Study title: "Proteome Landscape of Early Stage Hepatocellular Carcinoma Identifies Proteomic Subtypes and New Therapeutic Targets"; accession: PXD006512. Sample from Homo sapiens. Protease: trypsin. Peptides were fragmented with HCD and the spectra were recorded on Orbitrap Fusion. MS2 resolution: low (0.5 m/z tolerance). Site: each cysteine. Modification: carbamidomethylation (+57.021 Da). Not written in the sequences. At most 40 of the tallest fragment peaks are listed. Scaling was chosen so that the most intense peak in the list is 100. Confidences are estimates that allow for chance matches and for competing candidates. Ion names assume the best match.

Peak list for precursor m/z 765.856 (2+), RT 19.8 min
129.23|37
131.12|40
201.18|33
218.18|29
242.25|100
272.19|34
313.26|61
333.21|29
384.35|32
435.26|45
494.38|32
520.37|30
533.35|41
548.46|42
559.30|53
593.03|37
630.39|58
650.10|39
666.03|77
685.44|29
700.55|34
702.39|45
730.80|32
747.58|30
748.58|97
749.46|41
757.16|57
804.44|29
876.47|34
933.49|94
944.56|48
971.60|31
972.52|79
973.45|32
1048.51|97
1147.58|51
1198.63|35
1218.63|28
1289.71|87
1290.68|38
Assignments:
333.21  y3 +GEK
559.30  y5 +PE
630.39  y6 +A
666.03  y14^2+
730.80  y15^2+ +E
201.18  b2 +AE
272.19  b3 +A
804.44  b9
972.52  b11 +PA
1198.63  b13 +PE
129.23  y1-18
757.16  prec-18^2+
973.45  b11 13C
Proposed sequence: AEAGPEGVAPAPEGEK with a sodium ion in place of a proton (+21.982 Da) (unlocalised)
How sure: 40%
Competing matches: nothing close